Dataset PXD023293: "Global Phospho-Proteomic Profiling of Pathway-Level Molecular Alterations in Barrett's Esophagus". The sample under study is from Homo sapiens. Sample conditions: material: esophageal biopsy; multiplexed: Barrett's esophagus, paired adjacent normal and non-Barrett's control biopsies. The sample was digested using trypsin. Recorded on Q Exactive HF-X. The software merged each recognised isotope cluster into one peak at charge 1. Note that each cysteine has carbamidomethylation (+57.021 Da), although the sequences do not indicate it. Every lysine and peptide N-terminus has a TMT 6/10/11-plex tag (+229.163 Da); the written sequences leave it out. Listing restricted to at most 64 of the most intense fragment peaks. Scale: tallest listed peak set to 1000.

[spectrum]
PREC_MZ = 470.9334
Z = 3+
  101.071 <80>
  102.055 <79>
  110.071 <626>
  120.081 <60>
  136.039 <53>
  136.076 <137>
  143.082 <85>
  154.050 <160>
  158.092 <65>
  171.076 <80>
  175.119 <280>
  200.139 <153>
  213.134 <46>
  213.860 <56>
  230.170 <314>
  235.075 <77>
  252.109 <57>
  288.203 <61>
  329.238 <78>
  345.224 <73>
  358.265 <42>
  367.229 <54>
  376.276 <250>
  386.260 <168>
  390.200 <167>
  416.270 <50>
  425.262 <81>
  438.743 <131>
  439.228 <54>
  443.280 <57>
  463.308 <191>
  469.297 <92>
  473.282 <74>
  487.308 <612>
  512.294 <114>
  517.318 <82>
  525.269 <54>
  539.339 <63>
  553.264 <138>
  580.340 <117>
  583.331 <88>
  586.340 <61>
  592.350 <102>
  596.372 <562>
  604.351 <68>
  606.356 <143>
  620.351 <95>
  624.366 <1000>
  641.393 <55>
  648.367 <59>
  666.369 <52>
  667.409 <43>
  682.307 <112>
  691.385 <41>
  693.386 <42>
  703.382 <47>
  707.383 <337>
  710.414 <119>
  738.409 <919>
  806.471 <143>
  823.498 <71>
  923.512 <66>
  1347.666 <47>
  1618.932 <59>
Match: VSTSSQESK - 90%
Bond coverage: 8 of 8
From protein: Zinc finger CCCH domain-containing protein 14 (ZC3H14, Q6PJT7)
Species: Homo sapiens
Observed mass: 1409.778 Da
Labelled peaks:
376.276,y1
463.308,y2
592.350,y3
329.238,b1
416.270,b2
517.318,b3
604.351,b4
691.385,b5
358.265,y1-H2O
703.382,y4-NH3
439.228,y6-NH3²⁺
586.340,b4-H2O
101.071,Imm-Q
102.055,Imm-E
230.170,intact tag